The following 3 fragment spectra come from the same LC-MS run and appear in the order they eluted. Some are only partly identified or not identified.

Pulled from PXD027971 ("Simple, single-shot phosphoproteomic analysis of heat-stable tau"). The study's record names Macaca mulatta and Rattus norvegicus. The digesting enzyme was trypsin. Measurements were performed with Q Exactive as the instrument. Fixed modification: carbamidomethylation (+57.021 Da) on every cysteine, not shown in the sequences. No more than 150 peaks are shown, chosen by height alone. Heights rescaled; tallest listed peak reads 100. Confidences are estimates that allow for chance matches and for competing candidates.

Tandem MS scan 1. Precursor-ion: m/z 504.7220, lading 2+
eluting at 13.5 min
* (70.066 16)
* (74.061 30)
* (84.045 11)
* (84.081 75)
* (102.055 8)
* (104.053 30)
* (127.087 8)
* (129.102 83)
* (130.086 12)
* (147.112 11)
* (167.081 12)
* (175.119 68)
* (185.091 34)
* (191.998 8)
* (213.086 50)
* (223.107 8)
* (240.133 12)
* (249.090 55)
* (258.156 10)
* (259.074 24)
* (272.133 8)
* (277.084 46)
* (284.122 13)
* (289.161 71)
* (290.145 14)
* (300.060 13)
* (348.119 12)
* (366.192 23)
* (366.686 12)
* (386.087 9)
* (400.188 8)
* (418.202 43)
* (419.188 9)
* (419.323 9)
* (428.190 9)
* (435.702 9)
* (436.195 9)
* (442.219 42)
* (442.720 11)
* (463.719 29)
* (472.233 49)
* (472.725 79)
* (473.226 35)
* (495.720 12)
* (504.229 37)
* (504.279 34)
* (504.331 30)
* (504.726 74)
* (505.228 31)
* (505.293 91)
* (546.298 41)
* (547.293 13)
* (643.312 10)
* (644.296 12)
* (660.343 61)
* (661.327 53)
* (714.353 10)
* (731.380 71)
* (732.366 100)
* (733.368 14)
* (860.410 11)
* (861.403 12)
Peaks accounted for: y1 at 175.119 | y2 at 289.161 | y3 at 418.202 | y4 at 546.298 | y5 at 661.327 | y6 at 732.366 | y6++ at 366.686 | y7 at 861.403 | b2 at 277.084 | b3 at 348.119 | y2-NH3 at 272.133 | y3-H2O at 400.188 | y5-H2O at 643.312 | y5-NH3 at 644.296 | y6-H2O at 714.353 | b2-CH4SO at 213.086 | b2-H2O at 259.074 | b3-CH4SO at 284.122 | a2 at 249.090 | prec-CH4SO++ at 472.725 | prec-H2O++ at 495.720 | prec++ at 504.726 | imm. E-H2O at 84.045 | imm. K-NH3 at 84.081 | imm. E at 102.055 | imm. M at 104.053 | prec-CH4SO++ isotope at 473.226 | prec++ isotope at 505.228 | y6 isotope at 733.368
Putative peptide: M[Oxidation]EAN[Deamidated]KENR
Match confidence: 95%
Close rivals: none found
Intensity explained: 55%

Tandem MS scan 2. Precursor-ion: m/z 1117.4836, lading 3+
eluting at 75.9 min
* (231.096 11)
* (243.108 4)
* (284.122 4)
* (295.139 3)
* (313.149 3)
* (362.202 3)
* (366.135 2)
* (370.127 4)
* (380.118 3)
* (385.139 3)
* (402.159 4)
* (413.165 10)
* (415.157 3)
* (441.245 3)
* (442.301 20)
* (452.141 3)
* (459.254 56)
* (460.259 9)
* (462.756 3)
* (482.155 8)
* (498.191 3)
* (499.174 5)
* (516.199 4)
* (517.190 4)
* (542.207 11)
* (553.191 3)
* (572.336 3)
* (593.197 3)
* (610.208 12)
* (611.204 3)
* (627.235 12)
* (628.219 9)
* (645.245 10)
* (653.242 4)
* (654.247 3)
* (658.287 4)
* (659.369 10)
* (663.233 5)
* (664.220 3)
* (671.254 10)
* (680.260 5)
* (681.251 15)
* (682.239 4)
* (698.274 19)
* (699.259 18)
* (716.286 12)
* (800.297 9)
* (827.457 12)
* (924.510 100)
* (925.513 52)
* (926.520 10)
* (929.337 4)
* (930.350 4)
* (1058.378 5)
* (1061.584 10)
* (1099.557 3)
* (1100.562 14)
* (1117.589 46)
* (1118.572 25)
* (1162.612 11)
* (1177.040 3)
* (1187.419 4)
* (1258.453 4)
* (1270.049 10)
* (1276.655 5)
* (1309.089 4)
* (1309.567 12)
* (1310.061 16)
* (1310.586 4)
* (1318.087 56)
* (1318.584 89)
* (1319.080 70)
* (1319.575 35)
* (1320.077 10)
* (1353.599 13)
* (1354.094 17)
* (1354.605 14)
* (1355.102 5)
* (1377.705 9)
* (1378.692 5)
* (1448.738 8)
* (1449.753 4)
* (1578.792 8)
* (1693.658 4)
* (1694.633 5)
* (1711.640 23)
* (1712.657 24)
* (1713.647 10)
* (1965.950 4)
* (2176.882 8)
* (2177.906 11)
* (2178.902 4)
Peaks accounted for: y3 at 362.202 | y4 at 459.254 | y5 at 572.336 | y6 at 659.369 | y8 at 827.457 | y9 at 924.510 | y9++ at 462.756 | y11 at 1162.612 | y12 at 1276.655 | y13 at 1377.705 | y14 at 1448.738 | y24++ at 1318.087 | y25++ at 1353.599 | b2 at 231.096 | b4 at 402.159 | b5 at 516.199 | b6 at 645.245 | b7 at 716.286 | y4-H2O at 441.245 | y24-NH3++ at 1309.567 | b5-H2O at 498.191 | b5-NH3 at 499.174 | b6-H2O at 627.235 | b6-NH3 at 628.219 | b7-H2O at 698.274 | b7-NH3 at 699.259 | int(PGE) at 284.122 | int(PSQ-H2O) at 295.139 | int(PSQ) at 313.149 | int(PGEE) at 413.165 | int(EGNN) at 415.157 | int(PGEEE) at 542.207 | y4 isotope at 460.259 | y9 isotope at 925.513 | y9 2nd isotope at 926.520 | y24-NH3++ isotope at 1310.061 | y24++ isotope at 1318.584 | y24++ 2nd isotope at 1319.080 | y24++ 3rd isotope at 1319.575 | y25++ isotope at 1354.094 | y25++ 2nd isotope at 1354.605 | y25++ 3rd isotope at 1355.102 | y14 isotope at 1449.753
Putative peptide: TEGNNQ[Deamidated]APGEEEEEEEEATNTHPPASLPSQK
Match confidence: 90%
Close rivals: TEGNN[Deamidated]QAPGEEEEEEEEATNTHPPASLPSQK (10%)
Intensity explained: 66%

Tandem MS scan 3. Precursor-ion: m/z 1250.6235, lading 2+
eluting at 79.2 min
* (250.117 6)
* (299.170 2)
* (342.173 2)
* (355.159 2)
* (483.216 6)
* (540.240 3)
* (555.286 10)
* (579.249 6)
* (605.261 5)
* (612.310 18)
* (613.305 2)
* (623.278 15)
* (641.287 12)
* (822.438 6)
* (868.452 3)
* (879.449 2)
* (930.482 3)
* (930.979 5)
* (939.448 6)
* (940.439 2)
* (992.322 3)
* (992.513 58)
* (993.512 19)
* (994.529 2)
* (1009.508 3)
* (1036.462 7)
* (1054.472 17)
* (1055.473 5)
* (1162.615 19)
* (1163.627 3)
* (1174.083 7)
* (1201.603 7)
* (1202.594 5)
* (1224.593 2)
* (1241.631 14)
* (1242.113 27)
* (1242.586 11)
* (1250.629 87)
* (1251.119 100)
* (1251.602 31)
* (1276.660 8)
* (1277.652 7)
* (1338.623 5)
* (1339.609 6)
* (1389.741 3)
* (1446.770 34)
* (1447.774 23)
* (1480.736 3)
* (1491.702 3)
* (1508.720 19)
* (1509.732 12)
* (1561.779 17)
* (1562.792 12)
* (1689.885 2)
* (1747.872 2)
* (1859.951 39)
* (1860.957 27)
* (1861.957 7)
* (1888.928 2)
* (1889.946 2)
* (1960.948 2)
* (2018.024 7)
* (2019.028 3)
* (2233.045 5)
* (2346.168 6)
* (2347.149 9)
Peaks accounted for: y5 at 555.286 | y6 at 612.310 | y8 at 822.438 | y10 at 992.513 | y12 at 1162.615 | y13 at 1276.660 | y14 at 1389.741 | y15 at 1446.770 | y16 at 1561.779 | y17 at 1689.885 | y19 at 1859.951 | y19++ at 930.482 | y21 at 2018.024 | y21++ at 1009.508 | y25 at 2346.168 | b6 at 483.216 | b7 at 540.240 | b8 at 641.287 | b11 at 939.448 | b12 at 1054.472 | b14 at 1224.593 | b15 at 1338.623 | b17 at 1508.720 | b21 at 1888.928 | b3-H2O at 250.117 | b8-H2O at 623.278 | b12-H2O at 1036.462 | b17-NH3 at 1491.702 | a17 at 1480.736 | prec-NH3++ at 1242.113 | int(P[Oxidation]GK) at 299.170 | int(GLNG) at 342.173 | int(PP[Oxidation]GS) at 355.159 | y19++ isotope at 930.979 | y10 isotope at 993.512 | b12 isotope at 1055.473 | y12 isotope at 1163.627 | y13 isotope at 1277.652 | y15 isotope at 1447.774 | b17 isotope at 1509.732 | y16 isotope at 1562.792 | y19 isotope at 1860.957 | y19 2nd isotope at 1861.957 | b21 isotope at 1889.946 | y21 isotope at 2019.028
Putative peptide: GPP[Oxidation]GSAGTP[Oxidation]GKDGLNGLP[Oxidation]GPIGP[Oxidation]P[Oxidation]GPR
Match confidence: 35%
Close rivals: GPP[Oxidation]GSAGTP[Oxidation]GKDGLNGLP[Oxidation]GPIGPP[Oxidation]GP[Oxidation]R (35%); something unlisted (30%)